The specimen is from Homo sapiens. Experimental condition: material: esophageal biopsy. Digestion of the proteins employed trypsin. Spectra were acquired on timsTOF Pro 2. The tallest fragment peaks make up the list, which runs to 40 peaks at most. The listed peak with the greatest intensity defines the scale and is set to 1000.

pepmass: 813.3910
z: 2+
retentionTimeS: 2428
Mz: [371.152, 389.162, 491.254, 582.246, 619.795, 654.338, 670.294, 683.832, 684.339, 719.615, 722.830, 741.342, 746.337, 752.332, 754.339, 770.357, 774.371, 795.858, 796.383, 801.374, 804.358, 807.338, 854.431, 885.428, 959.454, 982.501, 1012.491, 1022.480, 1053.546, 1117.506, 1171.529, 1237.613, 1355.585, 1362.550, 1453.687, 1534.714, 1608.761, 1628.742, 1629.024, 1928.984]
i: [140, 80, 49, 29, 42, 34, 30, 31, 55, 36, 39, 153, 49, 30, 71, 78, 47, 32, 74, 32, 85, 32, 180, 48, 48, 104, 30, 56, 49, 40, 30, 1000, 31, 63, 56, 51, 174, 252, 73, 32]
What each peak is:
1237.613 y12
854.431 y8
741.342 y7
371.152 b4-H2O
982.501 y9
389.162 b4
754.339 b8-H2O
1453.687 y14
1053.546 y10
491.254 y5
885.428 b9
1117.506 b11-H2O
683.832 y13 2+
Likeliest peptide: TASEPSAQLSYASTGR
Probability correct: 0.99
Next best: none
Mods: none | Chemical formula: C67H108N20O27 | Calculated mass: 1624.7693 Da | Mass error: -1.1 ppm | Bonds covered: 8 of 15 | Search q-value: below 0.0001 | From protein: Exocyst complex component 4 (EXOC4, Q96A65) | Residues: 408-423 | Organism: Homo sapiens